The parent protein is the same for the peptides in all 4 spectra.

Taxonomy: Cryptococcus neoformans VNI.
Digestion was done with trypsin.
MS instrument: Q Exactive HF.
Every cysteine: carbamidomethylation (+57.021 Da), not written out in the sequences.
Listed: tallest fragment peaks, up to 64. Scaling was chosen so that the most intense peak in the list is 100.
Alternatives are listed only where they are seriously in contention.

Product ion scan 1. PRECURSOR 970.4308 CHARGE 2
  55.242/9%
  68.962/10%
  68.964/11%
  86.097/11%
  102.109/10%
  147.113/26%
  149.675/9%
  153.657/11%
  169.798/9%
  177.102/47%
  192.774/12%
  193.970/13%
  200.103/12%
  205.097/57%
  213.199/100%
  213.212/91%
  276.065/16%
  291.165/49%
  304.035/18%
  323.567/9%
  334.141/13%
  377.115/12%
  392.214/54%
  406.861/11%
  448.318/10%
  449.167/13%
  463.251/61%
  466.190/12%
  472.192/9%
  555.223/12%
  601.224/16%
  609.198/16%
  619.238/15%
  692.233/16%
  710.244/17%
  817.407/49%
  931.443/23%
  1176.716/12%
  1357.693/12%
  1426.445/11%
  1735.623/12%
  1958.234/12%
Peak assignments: 147.113 -> y_1; 291.165 -> y_3; 392.214 -> y_4; 463.251 -> y_5; 817.407 -> y_8; 931.443 -> y_9; 205.097 -> b_2; 334.141 -> b_3; 449.167 -> b_4; 609.198 -> b_5; 710.244 -> b_6; 692.233 -> b_6-18; 177.102 -> a_2; 276.065 -> int. DC; 377.115 -> int. DCT; 86.097 -> imm(L/I)
Proposed peptides: {"GFEDCTIWNPQEATGSK": "99%"}

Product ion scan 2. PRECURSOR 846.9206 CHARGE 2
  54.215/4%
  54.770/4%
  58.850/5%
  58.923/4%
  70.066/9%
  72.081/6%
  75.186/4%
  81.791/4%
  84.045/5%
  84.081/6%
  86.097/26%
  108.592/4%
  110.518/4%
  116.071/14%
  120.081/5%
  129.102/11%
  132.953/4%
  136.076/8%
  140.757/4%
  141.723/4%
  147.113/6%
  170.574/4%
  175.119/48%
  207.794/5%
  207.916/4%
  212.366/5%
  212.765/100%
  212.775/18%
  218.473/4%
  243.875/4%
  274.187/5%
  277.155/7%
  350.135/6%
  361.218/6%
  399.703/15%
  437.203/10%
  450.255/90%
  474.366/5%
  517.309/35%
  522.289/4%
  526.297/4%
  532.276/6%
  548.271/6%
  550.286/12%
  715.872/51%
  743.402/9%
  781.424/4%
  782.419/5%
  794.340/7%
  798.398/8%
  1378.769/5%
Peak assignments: 175.119 -> y_1; 274.187 -> y_2; 361.218 -> y_3; 517.309 -> y_5; 743.402 -> y_7; 450.255 -> y_8^2; 715.872 -> y_13^2; 350.135 -> b_3; 548.271 -> b_5; 794.340 -> b_7; 70.066 -> imm(P); 72.081 -> imm(V); 84.045 -> imm(E-18); 120.081 -> imm(F)
Proposed peptides: {"FDSVVMDRPEGVSVR": "99%"}

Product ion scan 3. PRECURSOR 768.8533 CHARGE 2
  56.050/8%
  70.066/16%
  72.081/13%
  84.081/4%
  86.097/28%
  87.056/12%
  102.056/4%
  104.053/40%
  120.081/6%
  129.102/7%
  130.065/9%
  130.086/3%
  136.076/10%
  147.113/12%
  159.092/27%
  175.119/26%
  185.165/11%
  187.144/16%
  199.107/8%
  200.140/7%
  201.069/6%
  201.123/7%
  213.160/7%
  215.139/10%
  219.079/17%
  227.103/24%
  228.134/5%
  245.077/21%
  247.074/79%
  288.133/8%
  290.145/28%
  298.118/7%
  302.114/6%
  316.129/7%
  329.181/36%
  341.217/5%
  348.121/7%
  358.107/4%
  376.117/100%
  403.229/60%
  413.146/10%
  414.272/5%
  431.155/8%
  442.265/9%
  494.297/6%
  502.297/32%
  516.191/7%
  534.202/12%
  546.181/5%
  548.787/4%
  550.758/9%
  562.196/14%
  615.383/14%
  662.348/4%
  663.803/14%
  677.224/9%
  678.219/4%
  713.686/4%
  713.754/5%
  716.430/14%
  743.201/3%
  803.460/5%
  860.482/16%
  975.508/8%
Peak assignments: 175.119 -> y_1; 290.145 -> y_2; 403.229 -> y_3; 502.297 -> y_4; 615.383 -> y_5; 716.430 -> y_6; 803.460 -> y_7; 860.482 -> y_8; 975.508 -> y_9; 247.074 -> b_2; 376.117 -> b_3; 562.196 -> b_4; 677.224 -> b_5; 358.107 -> b_3-18; 219.079 -> a_2; 348.121 -> a_3; 534.202 -> a_4; 185.165 -> int. LV-28; 187.144 -> int. TL-28; 213.160 -> int. LV; 215.139 -> int. TL; 245.077 -> int. DE; 288.133 -> int. EW-28; 298.118 -> int. EW-18; 302.114 -> int. WD; 316.129 -> int. EW; 413.146 -> int. DEW-18; 431.155 -> int. DEW; 546.181 -> int. DEWD; 72.081 -> imm(V); 86.097 -> imm(L/I); 102.056 -> imm(E); 104.053 -> imm(M); 159.092 -> imm(W)
Proposed peptides: {"MDEWDGSTLVIDR": "99%"}

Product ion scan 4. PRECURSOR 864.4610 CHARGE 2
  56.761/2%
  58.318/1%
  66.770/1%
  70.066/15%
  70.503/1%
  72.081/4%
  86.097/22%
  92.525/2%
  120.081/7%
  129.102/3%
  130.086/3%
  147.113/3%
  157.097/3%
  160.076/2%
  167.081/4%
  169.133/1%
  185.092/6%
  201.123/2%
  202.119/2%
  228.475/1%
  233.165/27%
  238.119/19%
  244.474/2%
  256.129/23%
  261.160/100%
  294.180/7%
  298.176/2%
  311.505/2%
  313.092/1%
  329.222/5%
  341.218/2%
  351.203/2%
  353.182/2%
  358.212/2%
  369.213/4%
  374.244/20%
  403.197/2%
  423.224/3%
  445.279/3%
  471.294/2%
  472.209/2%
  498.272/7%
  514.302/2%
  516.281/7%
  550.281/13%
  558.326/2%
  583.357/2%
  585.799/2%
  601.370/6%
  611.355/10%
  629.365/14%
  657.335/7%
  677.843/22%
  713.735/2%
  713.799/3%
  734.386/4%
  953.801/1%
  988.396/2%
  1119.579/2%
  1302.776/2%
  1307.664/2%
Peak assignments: 147.113 -> y_1; 294.180 -> y_2; 423.224 -> y_3; 657.335 -> y_5; 550.281 -> y_9^2; 585.799 -> y_10^2; 677.843 -> y_12^2; 734.386 -> y_13^2; 261.160 -> b_2; 374.244 -> b_3; 471.294 -> b_4; 558.326 -> b_5; 629.365 -> b_6; 129.102 -> y_1-18; 130.086 -> y_1-17; 611.355 -> b_6-18; 233.165 -> a_2; 601.370 -> a_6; 157.097 -> int. PS-28; 167.081 -> int. PS-18; 185.092 -> int. PS; 238.119 -> int. PSA-18; 256.129 -> int. PSA; 298.176 -> int. LPS; 353.182 -> int. PSAP; 369.213 -> int. LPSA; 70.066 -> imm(P); 86.097 -> imm(L/I); 120.081 -> imm(F)
Proposed peptides: {"FLLPSAPPTFPHEFK": "99%"}

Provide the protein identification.
Glucose-6-phosphate 1-epimerase (CNAG_07559, J9VQU0).

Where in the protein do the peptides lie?
FDSVVMDRPEGVSVR (91-105), FLLPSAPPTFPHEFK (106-120), MDEWDGSTLVIDR (184-196), GFEDCTIWNPQEATGSK (226-242).

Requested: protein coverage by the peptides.
The peptides cover 60 of the 283 residues, i.e. 21%.